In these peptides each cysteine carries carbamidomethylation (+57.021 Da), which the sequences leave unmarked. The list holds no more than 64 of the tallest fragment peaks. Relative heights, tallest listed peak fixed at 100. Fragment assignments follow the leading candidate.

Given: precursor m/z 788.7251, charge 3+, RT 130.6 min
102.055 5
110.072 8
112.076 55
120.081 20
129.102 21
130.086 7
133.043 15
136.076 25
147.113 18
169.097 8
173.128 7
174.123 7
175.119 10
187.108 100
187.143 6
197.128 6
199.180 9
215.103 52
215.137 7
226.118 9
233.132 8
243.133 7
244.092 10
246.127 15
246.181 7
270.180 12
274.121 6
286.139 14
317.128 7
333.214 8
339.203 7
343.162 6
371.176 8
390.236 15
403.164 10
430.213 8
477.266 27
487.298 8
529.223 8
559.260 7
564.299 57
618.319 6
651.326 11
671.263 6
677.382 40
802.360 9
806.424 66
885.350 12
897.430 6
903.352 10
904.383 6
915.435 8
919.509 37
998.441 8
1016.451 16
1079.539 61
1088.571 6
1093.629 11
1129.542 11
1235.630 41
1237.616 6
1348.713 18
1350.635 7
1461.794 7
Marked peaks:
y1+	147.11
y2+	246.18
y3+	333.21
y4+	390.24
y5+	477.27
y6+	564.30
y7+	677.38
y8+	806.42
y9+	919.51
y10+	1079.54
y11+	1235.63
y11++	618.32
y12+	1348.71
y13+	1461.79
b2+	215.10
b3+	286.14
b4+	343.16
b6+	529.22
b11+	1016.45
b12+	1129.54
y1-H2O+	129.10
y1-NH3+	130.09
b10-H2O+	885.35
b11-H2O+	998.44
a2+	187.11
int(IE-CO)	215.14
int(IE)	243.13
int(AGD)	244.09
int(CI-CO)	246.13
int(LK(fo))	270.18
int(CI)	274.12
int(K(fo)C)	317.13
int(CIE)	403.16
int(LK(fo)C)	430.21
imm. E	102.06
imm. C(cam)	133.04
What it could be: {"DVAGDASESALLK(fo)CIELSSGSVK": "good, 90%"}
Calculated monoisotopic mass: 2363.1526 Da | Precursor error: +0.4 ppm | Matched intensity: 72% | Protein match: Sodium/potassium-transporting ATPase subunit alpha-3 (Atp1a3, Q6PIC6) | Organism: Mus musculus | Observed mass: 2363.153 Da

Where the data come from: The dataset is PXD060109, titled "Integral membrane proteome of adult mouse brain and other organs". The sample was sourced from Mus musculus. Label-free quantitative proteomics of integral membrane fractions from brain and other organs of adult wild-type mice, used to compare the abundance of calcium transport systems (PMCA, NCX, SERCA) across tissues. There is one run per tissue. Conditions of this sample: genotype: wild type; material: forebrain; extract: integral membrane fraction (carbonate-extracted); time: adult. Peptides were generated by digestion with trypsin.